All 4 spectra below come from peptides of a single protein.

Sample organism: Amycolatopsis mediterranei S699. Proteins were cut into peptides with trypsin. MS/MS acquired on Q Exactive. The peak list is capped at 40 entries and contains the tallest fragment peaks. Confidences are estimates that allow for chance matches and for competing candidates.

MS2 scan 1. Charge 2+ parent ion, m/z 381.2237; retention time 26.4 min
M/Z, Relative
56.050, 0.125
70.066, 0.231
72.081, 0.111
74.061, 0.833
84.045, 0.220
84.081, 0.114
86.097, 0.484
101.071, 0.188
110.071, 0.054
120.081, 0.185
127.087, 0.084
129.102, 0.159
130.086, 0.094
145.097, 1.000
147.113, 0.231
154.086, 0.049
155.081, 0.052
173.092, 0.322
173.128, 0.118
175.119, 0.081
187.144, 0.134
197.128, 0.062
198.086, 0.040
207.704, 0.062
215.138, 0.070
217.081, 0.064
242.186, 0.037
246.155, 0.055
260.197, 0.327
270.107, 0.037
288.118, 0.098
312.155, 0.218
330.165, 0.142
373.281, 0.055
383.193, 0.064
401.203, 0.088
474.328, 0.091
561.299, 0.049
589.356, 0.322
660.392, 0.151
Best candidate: TADTIIK 0.99
Fragment matches: 74.061 [a1], 84.081 [imm(K-NH3)], 86.097 [imm(L/I)], 129.102 [y1-H2O], 130.086 [y1-NH3], 145.097 [a2], 147.113 [y1], 155.081 [b2-H2O], 173.092 [b2], 187.144 [int(TI-CO)], 197.128 [int(TI-H2O)], 215.138 [int(TI)], 217.081 [int(DT)], 242.186 [y2-H2O], 260.197 [y2], 270.107 [b3-H2O], 288.118 [b3], 312.155 [int(DTI-H2O)], 330.165 [int(DTI)], 373.281 [y3], 401.203 [int(ADTI)], 474.328 [y4], 589.356 [y5], 660.392 [y6]

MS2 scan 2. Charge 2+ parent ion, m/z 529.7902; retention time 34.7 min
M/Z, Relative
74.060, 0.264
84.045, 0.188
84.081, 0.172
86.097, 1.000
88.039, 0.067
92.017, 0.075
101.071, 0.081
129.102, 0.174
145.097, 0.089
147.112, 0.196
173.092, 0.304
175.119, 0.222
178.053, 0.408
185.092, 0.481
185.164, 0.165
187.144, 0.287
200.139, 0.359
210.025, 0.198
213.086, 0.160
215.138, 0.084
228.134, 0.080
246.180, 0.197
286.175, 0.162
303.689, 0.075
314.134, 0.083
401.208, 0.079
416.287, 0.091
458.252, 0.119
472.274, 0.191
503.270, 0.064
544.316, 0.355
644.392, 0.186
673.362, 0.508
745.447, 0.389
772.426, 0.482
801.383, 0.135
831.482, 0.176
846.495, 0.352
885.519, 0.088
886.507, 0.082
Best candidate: DPTTDIAVVK 0.99
Fragment matches: 74.060 [imm(T)], 84.081 [imm(K-NH3)], 86.097 [imm(L/I)], 88.039 [a1], 129.102 [y1-H2O], 147.112 [y1], 185.092 [a2], 213.086 [b2], 246.180 [y2], 314.134 [b3], 416.287 [y4], 472.274 [y9 2+], 644.392 [y6], 745.447 [y7], 846.495 [y8]
Likely also present: TAIVEGLAQR, charge 2, m/z 529.30; its peaks: 173.092 [b2], 175.119 [y1], 286.175 [b3], 544.316 [y5], 673.362 [y6], 772.426 [y7]

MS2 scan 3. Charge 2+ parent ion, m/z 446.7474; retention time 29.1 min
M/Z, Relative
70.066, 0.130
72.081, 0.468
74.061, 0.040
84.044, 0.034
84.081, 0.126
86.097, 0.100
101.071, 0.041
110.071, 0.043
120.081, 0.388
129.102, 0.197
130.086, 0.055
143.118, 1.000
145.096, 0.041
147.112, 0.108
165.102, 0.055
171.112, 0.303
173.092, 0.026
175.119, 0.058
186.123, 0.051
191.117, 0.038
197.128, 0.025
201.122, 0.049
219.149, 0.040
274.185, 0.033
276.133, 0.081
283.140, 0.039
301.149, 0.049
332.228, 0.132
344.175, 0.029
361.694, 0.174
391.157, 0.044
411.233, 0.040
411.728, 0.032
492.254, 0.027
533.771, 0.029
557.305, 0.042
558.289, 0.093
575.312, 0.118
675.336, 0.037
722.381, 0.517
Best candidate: AVFQDGKK 0.98
Fragment matches: 72.081 [imm(V)], 84.044 [imm(Q-NH3)], 84.081 [imm(K-NH3)], 101.071 [imm(Q)], 120.081 [imm(F)], 129.102 [y1-H2O], 130.086 [y1-NH3], 143.118 [a2], 147.112 [y1], 171.112 [b2], 186.123 [int(GK)], 276.133 [int(FQ)], 301.149 [int(DGK)], 332.228 [y3], 361.694 [y6 2+], 391.157 [int(FQD)], 411.233 [y7 2+], 557.305 [y5-H2O], 558.289 [y5-NH3], 575.312 [y5], 722.381 [y6]

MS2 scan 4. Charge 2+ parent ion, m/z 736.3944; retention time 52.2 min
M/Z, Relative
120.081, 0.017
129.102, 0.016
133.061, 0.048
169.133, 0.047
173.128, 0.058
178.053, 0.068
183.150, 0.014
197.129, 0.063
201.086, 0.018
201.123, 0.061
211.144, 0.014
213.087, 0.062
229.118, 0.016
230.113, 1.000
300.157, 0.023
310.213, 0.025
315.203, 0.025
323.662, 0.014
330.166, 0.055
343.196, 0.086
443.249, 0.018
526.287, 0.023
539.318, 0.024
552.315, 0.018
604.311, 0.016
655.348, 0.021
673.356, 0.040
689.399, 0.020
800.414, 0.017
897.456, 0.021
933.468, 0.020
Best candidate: TVELTFGGQPVLPN 0.99
Fragment matches: 120.081 [imm(F)], 133.061 [y1], 169.133 [int(PV-CO)], 173.128 [a2], 183.150 [int(LP-CO)], 197.129 [int(PV)], 201.123 [b2], 211.144 [int(LP)], 213.087 [y2-NH3], 229.118 [int(VE)], 230.113 [y2], 310.213 [int(PVL)], 330.166 [b3], 343.196 [y3], 443.249 [b4], 526.287 [b5-H2O], 539.318 [y5], 673.356 [b6-H2O], 933.468 [b9]

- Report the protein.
  Serine protease PepD (RAM_42775, A0A9R0P622).

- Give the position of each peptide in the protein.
  AVFQDGKK (220-227), DPTTDIAVVK (236-245), TADTIIK (373-379), TVELTFGGQPVLPN (458-471).

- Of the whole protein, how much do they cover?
  Residue count: 39 covered of 471 total (8%).